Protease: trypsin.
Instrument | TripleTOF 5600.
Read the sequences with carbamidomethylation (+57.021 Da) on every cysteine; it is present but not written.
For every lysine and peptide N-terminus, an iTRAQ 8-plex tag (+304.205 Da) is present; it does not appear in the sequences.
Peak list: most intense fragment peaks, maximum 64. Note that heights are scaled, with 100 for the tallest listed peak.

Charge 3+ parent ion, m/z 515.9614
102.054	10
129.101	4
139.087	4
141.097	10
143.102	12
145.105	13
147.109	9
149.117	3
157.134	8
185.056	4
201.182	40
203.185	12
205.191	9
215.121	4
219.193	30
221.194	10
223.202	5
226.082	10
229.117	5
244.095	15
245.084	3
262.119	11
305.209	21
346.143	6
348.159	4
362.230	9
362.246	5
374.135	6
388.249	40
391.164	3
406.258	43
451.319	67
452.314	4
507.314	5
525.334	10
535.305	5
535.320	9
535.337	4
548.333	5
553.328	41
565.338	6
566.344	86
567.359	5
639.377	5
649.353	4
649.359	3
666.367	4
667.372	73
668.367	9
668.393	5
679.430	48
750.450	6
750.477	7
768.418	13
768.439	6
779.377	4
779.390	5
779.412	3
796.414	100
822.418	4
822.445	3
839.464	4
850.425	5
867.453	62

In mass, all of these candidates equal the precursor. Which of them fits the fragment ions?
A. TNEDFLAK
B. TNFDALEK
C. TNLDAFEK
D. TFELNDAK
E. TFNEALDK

E

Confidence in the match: very high
Assignments: imm. E = 102.054, int NE-H2O = 226.082, int LD = 229.117, int NE = 244.095, int FN = 262.119, int FNE = 391.164, b1 = 406.258, y1 = 451.319, a2 = 525.334, b2-H2O = 535.320, y2-H2O = 548.333, b2 = 553.328, y2 = 566.344, a3 = 639.377, b3-H2O = 649.359, b3 = 667.372, y3 = 679.430, a4 = 768.418, b4-NH3 = 779.390, b4 = 796.414, b5-NH3 = 850.425, b5 = 867.453